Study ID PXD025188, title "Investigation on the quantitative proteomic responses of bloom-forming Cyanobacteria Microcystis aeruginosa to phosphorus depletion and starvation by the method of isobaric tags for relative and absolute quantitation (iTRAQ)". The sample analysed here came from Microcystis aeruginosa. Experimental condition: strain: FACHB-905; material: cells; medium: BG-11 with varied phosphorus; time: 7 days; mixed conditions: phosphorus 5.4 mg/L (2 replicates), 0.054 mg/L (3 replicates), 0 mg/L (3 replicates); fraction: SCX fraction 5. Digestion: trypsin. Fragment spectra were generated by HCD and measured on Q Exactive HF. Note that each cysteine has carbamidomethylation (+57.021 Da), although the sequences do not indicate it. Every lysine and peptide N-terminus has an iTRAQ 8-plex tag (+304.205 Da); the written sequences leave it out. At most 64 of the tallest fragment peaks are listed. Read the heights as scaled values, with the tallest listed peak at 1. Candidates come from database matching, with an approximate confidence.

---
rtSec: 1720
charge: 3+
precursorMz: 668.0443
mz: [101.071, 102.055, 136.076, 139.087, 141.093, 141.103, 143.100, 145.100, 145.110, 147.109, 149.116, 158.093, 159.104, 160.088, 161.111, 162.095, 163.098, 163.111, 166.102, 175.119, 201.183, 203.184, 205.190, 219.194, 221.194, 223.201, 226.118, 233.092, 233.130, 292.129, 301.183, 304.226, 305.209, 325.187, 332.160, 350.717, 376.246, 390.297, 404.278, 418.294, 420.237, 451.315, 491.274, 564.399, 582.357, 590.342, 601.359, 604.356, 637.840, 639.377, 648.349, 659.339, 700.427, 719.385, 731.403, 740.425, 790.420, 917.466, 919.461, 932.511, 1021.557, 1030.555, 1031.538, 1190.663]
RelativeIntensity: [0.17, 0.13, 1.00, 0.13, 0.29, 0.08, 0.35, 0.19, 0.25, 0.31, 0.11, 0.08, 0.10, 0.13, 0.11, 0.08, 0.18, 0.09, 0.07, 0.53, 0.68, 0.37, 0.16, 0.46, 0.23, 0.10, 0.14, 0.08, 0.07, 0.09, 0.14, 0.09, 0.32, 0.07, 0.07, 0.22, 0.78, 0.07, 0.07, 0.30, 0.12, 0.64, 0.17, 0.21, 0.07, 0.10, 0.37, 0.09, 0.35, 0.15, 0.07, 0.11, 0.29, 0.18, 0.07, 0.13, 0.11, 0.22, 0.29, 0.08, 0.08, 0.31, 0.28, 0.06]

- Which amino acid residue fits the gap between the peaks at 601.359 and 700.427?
  The gap comes to 99.068. The residue that fits is valine (V), residue mass 99.068.

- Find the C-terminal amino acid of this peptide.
  Residue: lysine (K).

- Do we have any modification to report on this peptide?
  No reportable modification.

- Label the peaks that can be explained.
  101.071 is imm Q, 136.076 is imm Y, 305.209 is cleaved tag, 325.187 is internal PQV, 376.246 is b1, 451.315 is y1, 582.357 is y2, 601.359 is b3, 639.377 is y3, 700.427 is b4, 740.425 is y4, 932.511 is b6-H2O, 1021.557 is b7

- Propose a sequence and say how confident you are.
  APQVYSAIQTGMK
Confidence in the match: high